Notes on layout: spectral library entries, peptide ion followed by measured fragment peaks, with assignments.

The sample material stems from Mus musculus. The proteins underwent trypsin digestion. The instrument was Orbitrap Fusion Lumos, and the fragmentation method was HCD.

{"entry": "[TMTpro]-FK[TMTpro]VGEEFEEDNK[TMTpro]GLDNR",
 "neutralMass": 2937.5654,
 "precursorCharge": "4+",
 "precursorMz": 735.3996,
 "mz_values": [110.071, 120.081, 136.076, 158.092, 175.119, 178.259, 178.269, 230.170, 232.140, 232.177, 271.151, 272.135, 289.162, 305.215, 323.225, 388.288, 404.189, 424.289, 442.799, 451.321, 452.283, 478.333, 481.768, 489.336, 492.331, 522.359, 538.352, 560.824, 574.295, 585.363, 618.338, 649.883, 651.433, 682.858, 684.351, 705.410, 709.422, 715.084, 723.420, 731.145, 731.393, 747.378, 752.486, 787.940, 789.100, 800.542, 802.434, 808.106, 820.910, 829.775, 852.464, 874.476, 878.794, 884.145, 884.573, 885.437, 890.490, 903.137, 903.808, 909.973, 921.148, 922.151, 926.818, 931.461, 936.818, 939.475, 960.507, 961.519, 962.527, 963.516, 964.517, 965.523, 978.467, 1018.549, 1024.551, 1120.641, 1165.596, 1166.089, 1235.659, 1237.631, 1238.622, 1239.141, 1240.139, 1245.642, 1261.643, 1269.145, 1274.139, 1276.646, 1295.638, 1297.657, 1301.141, 1304.154, 1306.163, 1309.656, 1311.661, 1324.657, 1325.658, 1327.668, 1660.810, 1664.822],
 "intensity_values": [49, 65, 27, 25, 152, 311, 28, 225, 37, 57, 25, 123, 1000, 132, 48, 81, 34, 42, 73, 188, 76, 43, 33, 45, 66, 39, 124, 299, 68, 83, 40, 97, 31, 38, 56, 34, 25, 34, 44, 88, 51, 35, 29, 50, 45, 25, 26, 48, 37, 33, 27, 48, 42, 177, 29, 26, 53, 47, 55, 159, 58, 132, 250, 68, 44, 53, 43, 59, 66, 31, 39, 43, 54, 26, 31, 44, 24, 39, 24, 27, 41, 32, 33, 68, 26, 25, 30, 29, 25, 25, 67, 98, 58, 147, 145, 26, 36, 33, 27, 26],
 "ion": ["", "F immonium", "", "y1-NH3", "y1", "", "", "", "", "", "y2-H2O", "y2-NH3", "y2", "cleaved tag", "", "", "y3", "a1", "b2++", "", "b1", "", "", "", "b3++", "", "", "y7++", "y5", "b5++", "y8++", "b6++", "", "y9++", "", "", "", "", "b7++", "prec-NH3++++", "prec-NH3++++ iso1", "y10++", "", "b8++", "b12+++", "", "", "b13+++", "y11++", "y16+++", "b9++", "", "", "b15+++", "", "y12++", "", "", "", "b10++", "", "b16+++", "", "", "", "", "", "", "", "", "", "", "y14++", "", "", "y7", "", "", "y8", "", "", "", "", "", "", "", "", "", "", "", "", "", "", "", "", "", "", "", "", ""]}
Probability correct: 0.99